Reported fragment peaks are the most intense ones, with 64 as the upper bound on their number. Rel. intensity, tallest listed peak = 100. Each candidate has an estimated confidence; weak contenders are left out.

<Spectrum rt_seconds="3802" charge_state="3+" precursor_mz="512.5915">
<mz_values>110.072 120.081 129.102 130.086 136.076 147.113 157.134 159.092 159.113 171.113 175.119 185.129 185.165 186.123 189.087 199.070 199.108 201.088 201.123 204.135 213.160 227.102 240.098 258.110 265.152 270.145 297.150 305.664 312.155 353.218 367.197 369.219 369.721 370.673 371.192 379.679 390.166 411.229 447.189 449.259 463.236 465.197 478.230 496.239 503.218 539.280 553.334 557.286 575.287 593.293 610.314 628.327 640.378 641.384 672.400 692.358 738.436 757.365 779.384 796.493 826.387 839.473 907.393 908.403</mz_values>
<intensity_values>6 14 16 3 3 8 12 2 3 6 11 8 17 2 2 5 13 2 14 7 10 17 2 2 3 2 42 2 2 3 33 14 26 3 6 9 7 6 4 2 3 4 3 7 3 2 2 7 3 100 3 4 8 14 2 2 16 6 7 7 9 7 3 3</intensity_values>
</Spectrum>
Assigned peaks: y1 (147.113), y2 (204.135), y3 (367.197), y4 (496.239), y5 (593.293), y5(2+) (297.150), y6 (692.358), y7 (779.384), b2 (213.160), b5 (557.286), b6 (628.327), b7 (757.365), y1-H2O (129.102), y1-NH3 (130.086), y2-H2O (186.123), y4-H2O (478.230), y5-H2O (575.287), b5-H2O (539.280), b6-H2O (610.314), b8-H2O (826.387), a2 (185.165), internal-PE-CO (199.108), internal-AE (201.088), internal-PE (227.102), internal-EQ-H2O (240.098), internal-EQ (258.110), internal-LEQ (371.192), internal-PEY (390.166), internal-PEYG (447.189), Imm-Y (136.076)
Match: VLEQSAESVPEYGK, 99%
Modified residues: none; Chemical formula: C67H106N16O25; Monoisotopic mass: 1534.7515 Da; Error: +0.8 ppm; Share of listed intensity explained: 61%; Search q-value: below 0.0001; Species: Escherichia coli

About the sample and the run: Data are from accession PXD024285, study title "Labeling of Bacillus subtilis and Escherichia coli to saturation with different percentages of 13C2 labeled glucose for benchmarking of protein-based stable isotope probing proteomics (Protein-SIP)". Species in the dataset: Escherichia coli and Bacillus subtilis subsp. subtilis 6051-HGW. Experimental condition: strain: K12; material: cells; medium: M9 minimal medium with glucose; treatment: glucose-2-13C labeling; dose: 0% 13C2 glucose (natural abundance). Peptides were produced with trypsin as the protease. Mass spectrometer: Q Exactive Plus. Fragmentation method: HCD.